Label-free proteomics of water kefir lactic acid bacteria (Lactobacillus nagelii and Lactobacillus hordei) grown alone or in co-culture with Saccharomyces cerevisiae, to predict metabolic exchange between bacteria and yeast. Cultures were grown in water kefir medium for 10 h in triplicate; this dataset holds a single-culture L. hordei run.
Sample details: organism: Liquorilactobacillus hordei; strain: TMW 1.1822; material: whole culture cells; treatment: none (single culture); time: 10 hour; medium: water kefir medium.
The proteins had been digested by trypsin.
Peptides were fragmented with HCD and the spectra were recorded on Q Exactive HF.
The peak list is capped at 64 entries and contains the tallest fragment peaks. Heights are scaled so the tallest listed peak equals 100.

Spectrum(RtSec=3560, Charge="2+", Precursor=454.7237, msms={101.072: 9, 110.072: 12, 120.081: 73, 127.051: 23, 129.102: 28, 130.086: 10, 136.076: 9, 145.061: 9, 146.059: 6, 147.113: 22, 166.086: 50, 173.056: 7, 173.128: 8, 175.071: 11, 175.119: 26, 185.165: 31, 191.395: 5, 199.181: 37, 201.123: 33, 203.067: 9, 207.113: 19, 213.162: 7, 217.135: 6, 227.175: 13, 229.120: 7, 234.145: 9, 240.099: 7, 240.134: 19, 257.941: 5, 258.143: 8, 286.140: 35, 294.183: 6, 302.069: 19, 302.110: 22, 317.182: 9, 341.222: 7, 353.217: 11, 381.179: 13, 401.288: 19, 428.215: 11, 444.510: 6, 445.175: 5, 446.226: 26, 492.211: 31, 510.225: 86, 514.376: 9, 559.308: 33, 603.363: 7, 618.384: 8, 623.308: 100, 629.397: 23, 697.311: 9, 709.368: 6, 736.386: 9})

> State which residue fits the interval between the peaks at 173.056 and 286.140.
The step is 113.084; leucine or isoleucine (L/I) has residue mass 113.084 and matches it.

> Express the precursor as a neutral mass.
907.433 Da [(m/z − 1.00728) × 2].

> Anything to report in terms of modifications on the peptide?
Modified: yes (oxidation on M6).

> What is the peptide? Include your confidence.
GDLLEM[Oxidation]SK
Reliability: confident

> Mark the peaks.
y1-H2O = 129.102; y1-NH3 = 130.086; a2 = 145.061; y1 = 147.113; b2 = 173.056; y2 = 234.145; a3 = 258.143; b3 = 286.140; y3-CH4SO = 317.182; y3 = 381.179; y4-CH4SO = 446.226; y4-H2O = 492.211; y4 = 510.225; y5-CH4SO = 559.308; y5 = 623.308; y6 = 736.386

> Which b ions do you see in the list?
b2 and b3.

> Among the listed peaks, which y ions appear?
y1, y2, y3, y4, y5 and y6.

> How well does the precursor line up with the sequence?
The m/z calculates to 454.7233, so the error is +0.8 ppm.

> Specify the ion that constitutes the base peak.
m/z 623.308 = y5; the last 5 residues (LEMSK), charge 1+.